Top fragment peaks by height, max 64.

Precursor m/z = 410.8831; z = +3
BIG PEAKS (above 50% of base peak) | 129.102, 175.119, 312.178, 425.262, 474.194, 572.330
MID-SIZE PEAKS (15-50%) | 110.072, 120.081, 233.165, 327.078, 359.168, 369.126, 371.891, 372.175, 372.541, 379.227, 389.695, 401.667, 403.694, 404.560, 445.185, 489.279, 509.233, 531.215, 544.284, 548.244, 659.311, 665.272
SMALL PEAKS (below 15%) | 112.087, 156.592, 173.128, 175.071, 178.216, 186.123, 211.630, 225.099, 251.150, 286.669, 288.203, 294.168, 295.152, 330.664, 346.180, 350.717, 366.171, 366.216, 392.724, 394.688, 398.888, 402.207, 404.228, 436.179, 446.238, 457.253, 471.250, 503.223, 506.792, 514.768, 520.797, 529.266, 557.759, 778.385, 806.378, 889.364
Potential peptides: {"DSRDGKFIHR": "almost certain"}
PTMs: none | Elemental formula: C52H83N19O16 | Calculated mass: 1229.6265 Da | Share of listed intensity explained: 55% | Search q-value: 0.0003 | Protein's organism: Homo sapiens | Residues the ladder does not order: S2-R3
Matched peaks:
110.072	H immonium
112.087	R-NH3 immonium
120.081	F immonium
156.592	y2 2+
175.071	a2
175.119	y1
186.123	int GK
251.150	int IH
286.669	y4 2+
294.168	y2-H2O
295.152	y2-NH3
312.178	y2
350.717	y5 2+
359.168	b3
372.541	y9 3+
379.227	y6 2+
394.688	b7-H2O 2+
403.694	b7 2+
425.262	y3
457.253	int RDGK
474.194	b4
503.223	a5
531.215	b5
572.330	y4
659.311	b6
778.385	a7
806.378	b7

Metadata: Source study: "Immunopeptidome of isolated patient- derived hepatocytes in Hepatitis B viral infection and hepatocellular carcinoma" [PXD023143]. The biological material was derived from Homo sapiens. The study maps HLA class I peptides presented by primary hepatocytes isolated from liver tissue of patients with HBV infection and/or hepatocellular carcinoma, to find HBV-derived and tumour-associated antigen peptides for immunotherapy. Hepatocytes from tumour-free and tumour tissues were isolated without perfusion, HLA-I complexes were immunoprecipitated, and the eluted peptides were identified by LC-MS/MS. Sample details: extract: HLA-I bound peptides (immunoprecipitation). The peptides went into the measurement without being digested by a protease. Which instrument and fragmentation? Orbitrap Fusion Lumos and HCD.